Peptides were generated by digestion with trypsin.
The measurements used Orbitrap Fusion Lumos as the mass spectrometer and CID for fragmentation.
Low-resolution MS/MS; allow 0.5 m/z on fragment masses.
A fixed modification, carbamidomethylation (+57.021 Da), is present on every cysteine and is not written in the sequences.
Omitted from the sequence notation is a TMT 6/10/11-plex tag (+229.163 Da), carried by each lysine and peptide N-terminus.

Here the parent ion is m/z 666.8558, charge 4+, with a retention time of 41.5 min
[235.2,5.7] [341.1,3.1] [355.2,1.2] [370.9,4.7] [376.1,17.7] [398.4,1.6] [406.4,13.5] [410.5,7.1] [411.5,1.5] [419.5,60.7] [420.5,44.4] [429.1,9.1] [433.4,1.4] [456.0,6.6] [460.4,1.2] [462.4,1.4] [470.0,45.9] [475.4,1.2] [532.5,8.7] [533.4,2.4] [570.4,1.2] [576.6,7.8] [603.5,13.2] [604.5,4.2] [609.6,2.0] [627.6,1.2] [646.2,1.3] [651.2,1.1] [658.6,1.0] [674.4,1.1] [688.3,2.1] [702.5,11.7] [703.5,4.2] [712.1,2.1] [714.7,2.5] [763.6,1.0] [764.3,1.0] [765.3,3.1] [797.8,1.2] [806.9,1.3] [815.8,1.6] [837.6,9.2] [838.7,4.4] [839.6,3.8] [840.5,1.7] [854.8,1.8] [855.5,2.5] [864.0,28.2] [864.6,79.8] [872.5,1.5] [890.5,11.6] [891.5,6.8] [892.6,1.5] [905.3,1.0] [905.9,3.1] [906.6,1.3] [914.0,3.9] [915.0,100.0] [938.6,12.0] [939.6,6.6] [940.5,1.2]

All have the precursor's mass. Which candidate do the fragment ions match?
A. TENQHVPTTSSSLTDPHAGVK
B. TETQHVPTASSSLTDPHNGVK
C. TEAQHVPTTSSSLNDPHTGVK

A. How many b and y ions match? 25 for A, 10 for B and 8 for C.

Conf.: 99%
Annotation:
370.9 → y5(2+)
419.5 → y6(2+)
470.0 → b6(2+)
532.5 → y3
533.4 → y3 iso1
603.5 → y4
604.5 → y4 iso1
702.5 → b4
703.5 → b4 iso1
714.7 → y12(2+)
837.6 → y6
838.7 → y6 iso1
864.0 → y15(2+)
938.6 → b6
939.6 → b6 iso1